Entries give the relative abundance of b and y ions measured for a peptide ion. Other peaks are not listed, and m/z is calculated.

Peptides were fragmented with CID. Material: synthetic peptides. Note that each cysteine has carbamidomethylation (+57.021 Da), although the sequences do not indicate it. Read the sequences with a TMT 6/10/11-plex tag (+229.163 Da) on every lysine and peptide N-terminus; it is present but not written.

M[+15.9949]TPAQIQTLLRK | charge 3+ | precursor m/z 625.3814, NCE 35
266.69 <1> = y2++
376.28 <19> = y1+
377.21 <16> = b1+
379.78 <5> = y4++
430.30 <3> = y5++
478.25 <11> = b2+
494.33 <3> = y6++
532.38 <2> = y2+
550.87 <8> = y7++
575.31 <2> = b3+
614.90 <4> = y8++
645.46 <2> = y3+
646.34 <3> = b4+
650.42 <2> = y9++
698.95 <100> = y10++
749.93 <60> = b11++
774.40 <10> = b5+
859.59 <74> = y5+
887.49 <5> = b6+
987.65 <2> = y6+
1015.54 <2> = b7+

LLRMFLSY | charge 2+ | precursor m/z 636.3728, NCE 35
182.08 <4> = y1+
269.11 <18> = y2+
343.25 <13> = b1+
372.24 <9> = b4++
382.20 <3> = y3+
408.71 <2> = y6++
445.78 <28> = b5++
456.34 <26> = b2+
465.25 <1> = y7++
502.32 <28> = b6++
529.27 <3> = y4+
545.84 <100> = b7++
612.44 <11> = b3+
743.48 <2> = b4+
816.41 <6> = y6+
890.55 <9> = b5+
929.49 <18> = y7+
1003.63 <17> = b6+
1090.66 <5> = b7+

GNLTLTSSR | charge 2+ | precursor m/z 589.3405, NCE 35
175.12 <16> = y1+
262.15 <8> = y2+
287.19 <15> = b1+
332.68 <2> = y6++
349.18 <11> = y3+
389.23 <3> = y7++
401.23 <34> = b2+
450.23 <29> = y4+
514.32 <42> = b3+
563.31 <28> = y5+
615.37 <78> = b4+
664.36 <43> = y6+
728.45 <100> = b5+
777.45 <29> = y7+
829.50 <84> = b6+
891.49 <22> = y8+
916.53 <34> = b7+
1003.56 <39> = b8+

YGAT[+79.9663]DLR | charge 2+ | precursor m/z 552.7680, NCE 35
175.12 <3> = y1+
288.20 <100> = y2+
393.23 <1> = b1+
403.23 <7> = y3+
521.29 <5> = b3+
702.31 <1> = b4+
817.33 <34> = b5+
930.42 <2> = b6+

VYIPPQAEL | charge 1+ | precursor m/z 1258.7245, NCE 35
492.30 <24> = b2+
557.29 <3> = y5+
605.39 <58> = b3+
654.35 <100> = y6+
702.44 <3> = b4+
767.43 <6> = y7+
927.55 <6> = b6+
930.49 <2> = y8+
998.59 <9> = b7+
1127.63 <18> = b8+

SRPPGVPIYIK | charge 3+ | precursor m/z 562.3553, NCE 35
362.72 <6> = b5++
376.28 <27> = y1+
412.25 <4> = b6++
431.78 <7> = y5++
460.78 <12> = b7++
473.30 <6> = b2+
481.32 <1> = y6++
489.36 <21> = y2+
509.83 <3> = y7++
517.32 <13> = b8++
598.85 <19> = b9++
606.88 <3> = y9++
652.42 <31> = y3+
655.40 <10> = b10++
765.51 <100> = y4+
823.50 <10> = b6+
862.56 <12> = y5+
1033.64 <1> = b8+

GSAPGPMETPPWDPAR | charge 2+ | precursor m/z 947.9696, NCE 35
287.19 <3> = b1+
343.21 <81> = y3+
374.22 <15> = b2+
445.26 <32> = b3+
458.24 <2> = y4+
542.31 <2> = b4+
599.34 <8> = b5+
600.28 <2> = y10++
725.84 <4> = y13++
741.37 <4> = y6+
761.36 <1> = y14++
804.88 <2> = y15++
827.43 <7> = b7+
838.42 <39> = y7+
956.47 <19> = b8+
1057.52 <43> = b9+
1068.51 <4> = y9+
1199.55 <1> = y10+
1296.60 <8> = y11+
1353.63 <5> = y12+
1437.70 <3> = b12+
1450.68 <50> = y13+
1521.72 <4> = y14+
1552.73 <100> = b13+
1608.75 <2> = y15+
1720.82 <3> = b15+

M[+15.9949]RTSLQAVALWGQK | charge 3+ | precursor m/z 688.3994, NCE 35
252.67 <1> = y2++
374.22 <6> = y4++
376.28 <20> = y1+
377.21 <4> = b1+
417.74 <1> = b5++
430.76 <3> = y5++
466.28 <1> = y6++
481.77 <3> = b6++
504.33 <18> = y2+
515.82 <1> = y7++
517.29 <10> = b7++
551.33 <1> = y8++
561.36 <85> = y3+
566.82 <33> = b8++
602.34 <61> = b9++
615.36 <1> = y9++
634.35 <7> = b3+
658.88 <100> = b10++
671.91 <2> = y10++
715.42 <5> = y11++
747.44 <48> = y4+
751.92 <31> = b11++
780.43 <24> = b12++
834.47 <1> = b5+
844.00 <4> = y13++
844.46 <15> = b13++
860.52 <15> = y5+
931.56 <15> = y6+
962.53 <1> = b6+
1030.62 <2> = y7+
1033.57 <2> = b7+
1132.63 <2> = b8+
1203.67 <3> = b9+
1316.76 <6> = b10+

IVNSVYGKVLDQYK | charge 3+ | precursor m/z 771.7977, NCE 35
343.25 <8> = b1+
376.28 <7> = y1+
442.32 <5> = b2+
539.34 <5> = y2+
556.37 <3> = b3+
643.40 <5> = b4+
660.41 <20> = b8++
667.40 <45> = y3+
676.42 <3> = y7++
704.93 <10> = y8++
709.94 <26> = b9++
742.47 <8> = b5+
782.42 <7> = y4+
786.46 <10> = y9++
824.00 <100> = b11++
836.00 <5> = y10++
879.51 <8> = y11++
888.03 <10> = b12++
895.51 <11> = y5+
905.53 <7> = b6+
936.54 <15> = y12++
962.55 <2> = b7+
969.56 <6> = b13++
986.07 <32> = y13++
994.58 <6> = y6+
1408.86 <1> = y8+
1646.99 <1> = b11+

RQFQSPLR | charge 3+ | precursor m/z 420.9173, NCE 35
175.12 <50> = y1+
193.64 <33> = b1++
288.20 <17> = y2+
385.26 <50> = y3+
386.27 <33> = b1+
395.23 <33> = b4++
438.75 <50> = b5++
472.29 <83> = y4+
487.27 <100> = b6++
543.82 <83> = b7++

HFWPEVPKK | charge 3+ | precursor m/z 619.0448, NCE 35
367.23 <22> = b1+
376.28 <22> = y1+
415.80 <78> = y3++
463.74 <11> = b5++
465.33 <78> = y4++
514.30 <33> = b2+
578.38 <100> = y6++
671.42 <67> = y7++
700.38 <44> = b3+
744.95 <67> = y8++
830.59 <33> = y3+
926.47 <22> = b5+
1025.54 <11> = b6+
1155.75 <11> = y6+

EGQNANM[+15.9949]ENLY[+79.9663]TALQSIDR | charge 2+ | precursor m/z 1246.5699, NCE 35
359.21 <21> = b1+
403.23 <10> = y3+
416.23 <12> = b2+
490.26 <66> = y4+
544.29 <49> = b3+
573.76 <3> = y9++
618.32 <40> = y5+
630.31 <19> = y10++
658.34 <73> = b4+
687.33 <2> = y11++
729.37 <66> = b5+
731.40 <54> = y6+
751.85 <3> = y12++
802.44 <62> = y7+
825.37 <7> = y13++
843.42 <100> = b6+
882.39 <10> = y14++
903.49 <80> = y8+
917.91 <4> = y15++
974.93 <6> = y16++
990.45 <44> = b7+
1038.96 <9> = y17++
1067.47 <15> = y18++
1119.49 <98> = b8+
1146.52 <76> = y9+
1233.54 <22> = b9+
1259.60 <39> = y10+
1346.62 <47> = b10+
1373.65 <96> = y11+
1502.69 <14> = y12+
1589.65 <37> = b11+
1649.72 <20> = y13+
1690.70 <15> = b12+
1761.74 <23> = b13+
1763.77 <25> = y14+
1834.80 <20> = y15+
1874.82 <25> = b14+
1948.85 <6> = y16+